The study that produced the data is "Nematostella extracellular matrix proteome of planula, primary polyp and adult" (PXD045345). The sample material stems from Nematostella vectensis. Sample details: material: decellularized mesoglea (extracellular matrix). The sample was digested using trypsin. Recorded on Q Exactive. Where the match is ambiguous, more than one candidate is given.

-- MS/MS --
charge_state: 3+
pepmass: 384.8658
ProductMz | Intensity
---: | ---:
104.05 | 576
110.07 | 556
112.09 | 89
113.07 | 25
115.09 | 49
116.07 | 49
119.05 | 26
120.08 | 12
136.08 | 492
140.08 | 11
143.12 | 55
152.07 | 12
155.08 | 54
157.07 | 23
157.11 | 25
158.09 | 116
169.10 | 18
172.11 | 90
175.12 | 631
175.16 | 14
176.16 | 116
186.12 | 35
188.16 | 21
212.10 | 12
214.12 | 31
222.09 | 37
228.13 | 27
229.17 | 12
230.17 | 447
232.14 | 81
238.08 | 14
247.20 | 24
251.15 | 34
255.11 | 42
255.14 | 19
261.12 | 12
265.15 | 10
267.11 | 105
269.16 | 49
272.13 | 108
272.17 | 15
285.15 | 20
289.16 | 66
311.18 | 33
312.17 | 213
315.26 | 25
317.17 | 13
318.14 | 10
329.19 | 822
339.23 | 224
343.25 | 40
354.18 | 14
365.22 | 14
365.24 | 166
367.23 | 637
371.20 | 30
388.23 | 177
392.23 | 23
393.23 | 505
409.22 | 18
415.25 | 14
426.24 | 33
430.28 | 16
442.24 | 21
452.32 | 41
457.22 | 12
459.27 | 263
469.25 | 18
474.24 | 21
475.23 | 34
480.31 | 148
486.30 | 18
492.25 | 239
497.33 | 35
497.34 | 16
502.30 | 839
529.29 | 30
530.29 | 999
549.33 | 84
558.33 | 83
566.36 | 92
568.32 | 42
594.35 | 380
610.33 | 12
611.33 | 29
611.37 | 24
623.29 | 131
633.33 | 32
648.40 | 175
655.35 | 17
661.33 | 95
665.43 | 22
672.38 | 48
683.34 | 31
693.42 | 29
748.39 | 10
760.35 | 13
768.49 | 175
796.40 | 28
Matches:
1) [TMT6plex]-YHMYPGR [0.99]
Elemental formula: C50[13C]4H78N13[15N]O12S; Error: +0.6 ppm; Intensity explained: 62%; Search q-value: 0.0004; Protein match: Integrin alpha-2 domain-containing protein (NEMVEDRAFT_v1g238305, A7RHH6); Protein positions: 146-152; Organism: Nematostella vectensis; Stretches of unproven order: none
Peak annotations: 104.05 -> immonium M, 110.07 -> immonium H, 112.09 -> immonium R-NH3, 136.08 -> immonium Y, 155.08 -> int PG, 157.11 -> y1-H2O, 158.09 -> y1-NH3, 175.12 -> y1, 230.17 -> cleaved tag, 232.14 -> y2, 261.12 -> int YP, 311.18 -> y3-H2O, 312.17 -> y3-NH3, 318.14 -> int YPG, 329.19 -> y3, 365.24 -> a1, 393.23 -> b1, 474.24 -> y4-H2O, 475.23 -> y4-NH3, 492.25 -> y4, 502.30 -> a2, 530.29 -> b2, 623.29 -> y5, 633.33 -> a3, 661.33 -> b3, 760.35 -> y6